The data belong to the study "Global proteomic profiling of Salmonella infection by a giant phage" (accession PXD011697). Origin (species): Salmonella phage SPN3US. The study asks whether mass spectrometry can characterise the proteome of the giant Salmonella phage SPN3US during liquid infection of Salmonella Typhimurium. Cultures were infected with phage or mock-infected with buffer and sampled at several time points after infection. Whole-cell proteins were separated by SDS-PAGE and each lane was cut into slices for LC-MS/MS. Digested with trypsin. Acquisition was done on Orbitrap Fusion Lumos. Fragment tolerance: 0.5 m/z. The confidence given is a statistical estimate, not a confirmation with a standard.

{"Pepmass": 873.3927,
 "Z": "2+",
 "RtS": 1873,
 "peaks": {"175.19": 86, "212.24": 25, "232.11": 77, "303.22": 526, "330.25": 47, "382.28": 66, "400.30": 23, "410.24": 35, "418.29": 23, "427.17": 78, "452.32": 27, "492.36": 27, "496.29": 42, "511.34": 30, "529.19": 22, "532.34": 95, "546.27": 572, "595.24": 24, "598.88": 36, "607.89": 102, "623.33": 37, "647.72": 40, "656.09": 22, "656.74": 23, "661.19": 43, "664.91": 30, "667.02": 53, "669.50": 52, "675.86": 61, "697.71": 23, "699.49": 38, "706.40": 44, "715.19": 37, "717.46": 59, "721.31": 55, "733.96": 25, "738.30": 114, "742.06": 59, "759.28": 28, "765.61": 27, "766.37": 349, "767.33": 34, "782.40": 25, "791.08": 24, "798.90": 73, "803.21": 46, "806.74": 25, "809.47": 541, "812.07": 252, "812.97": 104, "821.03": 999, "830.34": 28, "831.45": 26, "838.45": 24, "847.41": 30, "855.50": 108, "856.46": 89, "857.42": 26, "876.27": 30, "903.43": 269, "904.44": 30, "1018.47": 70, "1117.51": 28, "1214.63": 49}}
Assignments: 175.19 = y1+ +R; 232.11 = y2+ +G; 766.37 = y8+; 903.43 = y9+ +H; 452.32 = y9++; 1018.47 = y10+ +D; 1117.51 = y11+ +V; 212.24 = b3-H2O+; 532.34 = y6+ or b5+; 607.89 = y12++ or b11++; 767.33 = y8+ isotope; 904.44 = y9+ isotope
Likeliest peptide: GTAM[Carbamidomethyl]NPVDHPHGGGEGR, probability 70%; [Carbamidomethyl]-GTAMNPVDHPHGGGEGR, probability 5%